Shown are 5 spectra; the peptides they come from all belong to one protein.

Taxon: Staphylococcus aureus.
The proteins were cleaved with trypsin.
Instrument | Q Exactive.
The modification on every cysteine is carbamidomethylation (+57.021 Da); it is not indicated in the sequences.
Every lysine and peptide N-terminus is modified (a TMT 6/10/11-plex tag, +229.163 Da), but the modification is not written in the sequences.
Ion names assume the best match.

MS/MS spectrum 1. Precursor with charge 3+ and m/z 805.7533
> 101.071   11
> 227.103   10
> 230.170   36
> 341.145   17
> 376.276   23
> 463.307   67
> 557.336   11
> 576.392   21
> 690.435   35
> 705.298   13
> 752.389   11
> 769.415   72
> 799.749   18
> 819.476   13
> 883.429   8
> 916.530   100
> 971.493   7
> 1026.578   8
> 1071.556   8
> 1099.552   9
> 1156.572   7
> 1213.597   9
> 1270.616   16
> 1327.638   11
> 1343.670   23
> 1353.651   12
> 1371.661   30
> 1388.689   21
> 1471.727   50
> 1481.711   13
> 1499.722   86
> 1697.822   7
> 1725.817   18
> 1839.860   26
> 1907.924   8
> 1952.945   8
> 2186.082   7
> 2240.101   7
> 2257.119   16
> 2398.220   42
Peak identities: y1 +K at 376.276, y2 +S at 463.307, y3 +I at 576.392, y4 +N at 690.435, y5 +E at 819.476, y6 +P at 916.530, b4 at 557.336, b6 +PD at 769.415, b8 +MA at 971.493, b9 +Q at 1099.552, b10 +G at 1156.572, b11 +G at 1213.597, b12 +G at 1270.616, b13 +T at 1371.661, b14 +Q at 1499.722, b16 +PE at 1725.817, b17 +N at 1839.860, b18 +I at 1952.945, y7-H2O at 1026.578, b6-NH3 at 752.389, b7-NH3 at 883.429, b13-H2O at 1353.651, b14-H2O at 1481.711, a9 at 1071.556, a13 at 1343.670, a14 at 1471.727, a16 at 1697.822, parent-H2O 3+ at 799.749, int. PE at 227.103, int. PEN at 341.145, imm Q at 101.071, intact tag at 230.170
Match: GGGRPDMAQGGGTQPENISK, probability 0.99

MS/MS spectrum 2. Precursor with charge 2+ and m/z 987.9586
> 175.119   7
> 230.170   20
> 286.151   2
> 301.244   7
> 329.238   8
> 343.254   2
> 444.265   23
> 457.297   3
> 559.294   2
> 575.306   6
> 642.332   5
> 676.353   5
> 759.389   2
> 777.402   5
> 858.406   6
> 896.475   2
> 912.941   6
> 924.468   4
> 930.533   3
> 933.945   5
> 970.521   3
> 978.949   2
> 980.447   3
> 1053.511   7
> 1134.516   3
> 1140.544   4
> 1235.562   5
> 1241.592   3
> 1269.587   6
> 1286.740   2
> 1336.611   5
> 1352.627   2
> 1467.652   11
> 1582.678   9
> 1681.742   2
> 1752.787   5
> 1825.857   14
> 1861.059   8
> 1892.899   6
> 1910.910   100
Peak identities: y1 +R at 175.119, y4 +QQQ at 559.294, b1 +V at 329.238, b2 +D at 444.265, b3 +M at 575.306, b4 +T at 676.353, b5 +T at 777.402, b6 +F at 924.468, b7 +E at 1053.511, b8 +S at 1140.544, b9 +E at 1269.587, y2-NH3 at 286.151, y5-CH4SO at 642.332, y7-CH4SO at 858.406, y9-CH4SO at 1134.516, y10-CH4SO at 1235.562, y11-CH4SO at 1336.611, y12-CH4SO at 1467.652, y13-CH4SO at 1582.678, b5-H2O at 759.389, b10-CH4SO at 1352.627, a1 at 301.244, a6 at 896.475, a9 at 1241.592, parent-H2O 2+ at 978.949, intact tag at 230.170
Match: VDMTTFESEM(ox)QQQR, probability 0.99

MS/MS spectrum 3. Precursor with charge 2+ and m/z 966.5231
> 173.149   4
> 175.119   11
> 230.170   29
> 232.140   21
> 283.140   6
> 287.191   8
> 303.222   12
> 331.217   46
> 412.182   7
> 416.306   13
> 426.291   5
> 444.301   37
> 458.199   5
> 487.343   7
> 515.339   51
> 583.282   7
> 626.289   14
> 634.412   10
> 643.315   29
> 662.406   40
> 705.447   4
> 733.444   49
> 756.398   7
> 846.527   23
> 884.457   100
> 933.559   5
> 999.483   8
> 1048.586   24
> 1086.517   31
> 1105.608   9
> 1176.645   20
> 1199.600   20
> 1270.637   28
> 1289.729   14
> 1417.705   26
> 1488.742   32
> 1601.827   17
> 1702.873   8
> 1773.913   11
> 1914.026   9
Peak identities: y1 +R at 175.119, y2 +G at 232.140, y6 at 643.315, y7 +L at 756.398, y9 +GA at 884.457, y10 +D at 999.483, y11 +S at 1086.517, y12 +I at 1199.600, y13 +A at 1270.637, y14 +F at 1417.705, y15 +A at 1488.742, y16 +I at 1601.827, b1 +T at 331.217, b2 +I at 444.301, b3 +A at 515.339, b4 +F at 662.406, b5 +A at 733.444, b6 +I at 846.527, b7 +S at 933.559, b8 +D at 1048.586, b9 +G at 1105.608, b10 +A at 1176.645, b11 +L at 1289.729, y4-NH3 at 458.199, y6-NH3 at 626.289, b2-H2O at 426.291, a1 at 303.222, a2 at 416.306, a3 at 487.343, a4 at 634.412, a5 at 705.447, int. PAN at 283.140, int. PANE at 412.182, intact tag at 230.170
Match: TIAFAISDGALPANEGR, probability 0.99

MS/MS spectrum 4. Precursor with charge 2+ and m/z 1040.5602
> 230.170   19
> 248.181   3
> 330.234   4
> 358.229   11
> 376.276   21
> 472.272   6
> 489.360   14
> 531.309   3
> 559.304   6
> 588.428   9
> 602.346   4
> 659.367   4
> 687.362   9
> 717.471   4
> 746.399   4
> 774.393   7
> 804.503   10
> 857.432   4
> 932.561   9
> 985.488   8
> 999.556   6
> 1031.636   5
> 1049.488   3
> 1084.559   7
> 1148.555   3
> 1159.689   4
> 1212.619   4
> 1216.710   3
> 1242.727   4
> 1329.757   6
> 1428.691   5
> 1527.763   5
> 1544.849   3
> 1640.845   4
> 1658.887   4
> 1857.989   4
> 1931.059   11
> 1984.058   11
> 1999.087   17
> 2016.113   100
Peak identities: y1 +K at 376.276, y2 +L at 489.360, y3 +V at 588.428, y4 +E at 717.471, y5 +S at 804.503, y6 +Q at 932.561, y7 +V at 1031.636, y8 +Q at 1159.689, b1 +Q at 358.229, b2 +N at 472.272, b3 +S at 559.304, b4 +Q at 687.362, b5 +S at 774.393, b7 +M(ox)Q at 1049.488, b8 +V at 1148.555, y9-CH4SO at 1242.727, y10-CH4SO at 1329.757, y12-CH4SO at 1544.849, y13-CH4SO at 1658.887, b6-CH4SO at 857.432, b7-CH4SO at 985.488, b8-CH4SO at 1084.559, b9-CH4SO at 1212.619, b11-CH4SO at 1428.691, b12-CH4SO at 1527.763, b13-CH4SO at 1640.845, a1 at 330.234, a3 at 531.309, a4 at 659.367, a5 at 746.399, intact tag at 230.170
Match: QNSQSM(ox)QVQSEVLK, probability 0.99

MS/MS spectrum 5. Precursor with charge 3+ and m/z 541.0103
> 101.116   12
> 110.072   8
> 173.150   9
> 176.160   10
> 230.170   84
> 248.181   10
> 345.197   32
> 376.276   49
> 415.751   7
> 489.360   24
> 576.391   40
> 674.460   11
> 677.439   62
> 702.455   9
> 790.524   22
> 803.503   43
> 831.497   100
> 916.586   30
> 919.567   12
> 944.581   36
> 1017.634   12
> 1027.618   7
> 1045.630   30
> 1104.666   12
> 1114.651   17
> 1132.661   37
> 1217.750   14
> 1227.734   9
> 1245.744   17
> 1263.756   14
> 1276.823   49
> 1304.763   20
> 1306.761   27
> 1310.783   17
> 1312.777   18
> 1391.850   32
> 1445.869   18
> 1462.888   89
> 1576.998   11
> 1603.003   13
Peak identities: y1 +K at 376.276, y2 +L at 489.360, y3 +S at 576.391, y4 +T at 677.439, y5 +I at 790.524, y6 +E at 919.567, y7 +K at 1276.823, b1 +D at 345.197, b2 +K at 702.455, b3 +E at 831.497, b4 +I at 944.581, b5 +T at 1045.630, b6 +S at 1132.661, b7 +L at 1245.744, b5-H2O at 1027.618, b6-H2O at 1114.651, b7-H2O at 1227.734, a2 at 674.460, a3 at 803.503, a4 at 916.586, a5 at 1017.634, a6 at 1104.666, a7 at 1217.750, intact tag at 230.170
Match: DKEITSLK, probability 0.99

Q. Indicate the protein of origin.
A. Alanine--tRNA ligase (alaS, P67010).

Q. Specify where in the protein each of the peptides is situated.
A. TIAFAISDGALPANEGR (284-300), VDMTTFESEMQQQR (416-429), QNSQSMQVQSEVLK (437-450), DKEITSLK (752-759), GGGRPDMAQGGGTQPENISK (845-864).

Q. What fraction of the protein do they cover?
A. Coverage 8% (73/876 residues).